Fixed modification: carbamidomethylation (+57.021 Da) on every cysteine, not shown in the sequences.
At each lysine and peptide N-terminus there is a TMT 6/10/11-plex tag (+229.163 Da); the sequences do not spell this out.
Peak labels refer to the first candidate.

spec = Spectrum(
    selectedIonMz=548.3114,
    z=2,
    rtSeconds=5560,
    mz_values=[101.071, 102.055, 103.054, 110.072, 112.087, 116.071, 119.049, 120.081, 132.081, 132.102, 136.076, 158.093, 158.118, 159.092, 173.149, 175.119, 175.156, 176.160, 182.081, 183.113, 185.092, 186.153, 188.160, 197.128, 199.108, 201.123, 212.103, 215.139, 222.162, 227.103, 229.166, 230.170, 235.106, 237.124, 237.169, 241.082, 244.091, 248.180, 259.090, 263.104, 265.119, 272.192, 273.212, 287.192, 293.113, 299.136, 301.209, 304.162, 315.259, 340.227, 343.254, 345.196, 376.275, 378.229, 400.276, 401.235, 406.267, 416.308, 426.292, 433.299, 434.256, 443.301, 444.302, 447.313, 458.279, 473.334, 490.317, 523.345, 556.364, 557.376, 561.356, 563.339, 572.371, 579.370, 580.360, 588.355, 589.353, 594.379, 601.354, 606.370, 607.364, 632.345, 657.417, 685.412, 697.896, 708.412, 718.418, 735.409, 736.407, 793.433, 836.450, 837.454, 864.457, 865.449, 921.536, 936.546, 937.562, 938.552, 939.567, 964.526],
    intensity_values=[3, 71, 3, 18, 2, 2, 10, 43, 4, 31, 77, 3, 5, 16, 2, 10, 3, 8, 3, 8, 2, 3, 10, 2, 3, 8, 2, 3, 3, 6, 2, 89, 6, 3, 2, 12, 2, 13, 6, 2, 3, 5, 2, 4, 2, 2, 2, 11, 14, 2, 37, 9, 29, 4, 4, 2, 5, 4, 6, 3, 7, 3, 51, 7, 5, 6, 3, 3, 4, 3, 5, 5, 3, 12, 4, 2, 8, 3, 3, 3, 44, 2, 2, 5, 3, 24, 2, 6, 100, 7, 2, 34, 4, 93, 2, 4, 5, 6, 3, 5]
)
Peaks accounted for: y(1) (132.102); b(1) (343.254); b(2) (444.302); b(3) (607.364); b(4) (736.407); b(5) (865.449); b(6) (964.526); b(2)-H2O (426.292); b(3)-H2O (589.353); a(1) (315.259); a(2) (416.308); a(3) (579.370); a(4) (708.412); a(5) (837.454); int TY-CO (237.124); int EE-H2O (241.082); int EE (259.090); int TY (265.119); int YE (293.113); imm(E) (102.055); imm(Y) (136.076); tag ion (230.170)
Sequence: LTYEEVL [strong, 95%]
PTMs: only the fixed ones | Molecular formula: C48[13C]4H83N8[15N]O16 | Precursor error: +1.8 ppm | Bonds covered: 6 of 6 | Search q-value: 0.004 | Cleavage: one end was not made by the enzyme

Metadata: The material is from Bos taurus. Proteolysis: trypsin. Instrument used: Q Exactive.